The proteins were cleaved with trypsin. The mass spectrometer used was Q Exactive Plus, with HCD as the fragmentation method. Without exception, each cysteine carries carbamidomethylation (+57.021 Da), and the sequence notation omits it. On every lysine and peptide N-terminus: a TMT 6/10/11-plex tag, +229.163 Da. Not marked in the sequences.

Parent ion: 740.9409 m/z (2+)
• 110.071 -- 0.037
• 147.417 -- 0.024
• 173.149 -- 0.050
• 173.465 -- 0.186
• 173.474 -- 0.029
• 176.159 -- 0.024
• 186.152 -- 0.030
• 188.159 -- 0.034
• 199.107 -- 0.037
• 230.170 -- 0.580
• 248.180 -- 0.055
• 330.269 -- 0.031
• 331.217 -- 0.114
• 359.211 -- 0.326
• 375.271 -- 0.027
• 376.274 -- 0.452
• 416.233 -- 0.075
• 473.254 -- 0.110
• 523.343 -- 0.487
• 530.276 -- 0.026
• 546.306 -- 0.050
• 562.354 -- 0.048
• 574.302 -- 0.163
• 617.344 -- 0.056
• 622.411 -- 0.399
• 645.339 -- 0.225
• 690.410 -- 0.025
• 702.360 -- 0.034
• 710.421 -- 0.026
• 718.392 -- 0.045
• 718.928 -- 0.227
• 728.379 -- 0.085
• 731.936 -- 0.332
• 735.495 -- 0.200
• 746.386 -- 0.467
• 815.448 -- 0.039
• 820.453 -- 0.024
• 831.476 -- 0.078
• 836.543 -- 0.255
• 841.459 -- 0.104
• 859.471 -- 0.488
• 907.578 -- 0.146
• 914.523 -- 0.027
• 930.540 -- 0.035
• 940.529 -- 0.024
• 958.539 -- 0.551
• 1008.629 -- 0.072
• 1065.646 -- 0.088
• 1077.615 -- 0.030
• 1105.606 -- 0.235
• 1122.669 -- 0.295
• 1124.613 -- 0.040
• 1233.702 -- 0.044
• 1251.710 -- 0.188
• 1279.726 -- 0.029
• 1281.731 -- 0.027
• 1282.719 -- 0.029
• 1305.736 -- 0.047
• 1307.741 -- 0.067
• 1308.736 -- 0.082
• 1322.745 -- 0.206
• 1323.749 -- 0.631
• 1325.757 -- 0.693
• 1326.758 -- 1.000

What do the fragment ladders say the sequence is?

The precursor at m/z 740.9409, charge 2+, has a neutral mass of 1479.867 Da.

In the y series, reading runs from the C-terminus and begins at water plus a proton (19.018):
y1 376.274: +357.256 = K(+229.16)
y2 523.343: +147.069 = F
y3 622.411: +99.068 = V
y4 735.495: +113.084 = L/I
y5 836.543: +101.048 = T
y6 907.578: +71.035 = A
y7 1008.629: +101.051 = T
y8 1065.646: +57.017 = G
y9 1122.669: +57.023 = G
Going from the last y ion to the whole peptide (MH+): 358.21 = E with the terminal +229.16

b ions read from the N-terminal end; the starting point is a proton (1.007):
b1 359.211: +358.204 = E with the terminal +229.16
b2 416.233: +57.022 = G
b3 473.254: +57.021 = G
b4 574.302: +101.048 = T
b5 645.339: +71.037 = A
b6 746.386: +101.047 = T
b7 859.471: +113.085 = L/I
b8 958.539: +99.068 = V
b9 1105.606: +147.067 = F
Subtract the last b ion from the whole peptide (MH+, less water): 357.26 = K(+229.16)

With a calculated mass of 1479.870 Da, EGGTATIVFK is the matched peptide. The ladders do not distinguish L from I.

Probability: 99%
Assigned peaks:
| m/z | ion |
|---|---|
| 376.27 | y1 |
| 523.34 | y2 |
| 622.41 | y3 |
| 735.50 | y4 |
| 836.54 | y5 |
| 907.58 | y6 |
| 1008.63 | y7 |
| 1065.65 | y8 |
| 1122.67 | y9 |
| 359.21 | b1 |
| 416.23 | b2 |
| 473.25 | b3 |
| 574.30 | b4 |
| 645.34 | b5 |
| 746.39 | b6 |
| 859.47 | b7 |
| 958.54 | b8 |
| 1105.61 | b9 |
| 728.38 | b6-H2O |
| 841.46 | b7-H2O |
| 940.53 | b8-H2O |
| 331.22 | a1 |
| 546.31 | a4 |
| 617.34 | a5 |
| 718.39 | a6 |
| 831.48 | a7 |
| 930.54 | a8 |
| 1077.62 | a9 |
| 731.94 | parent-H2O++ |
| 230.17 | tag ion |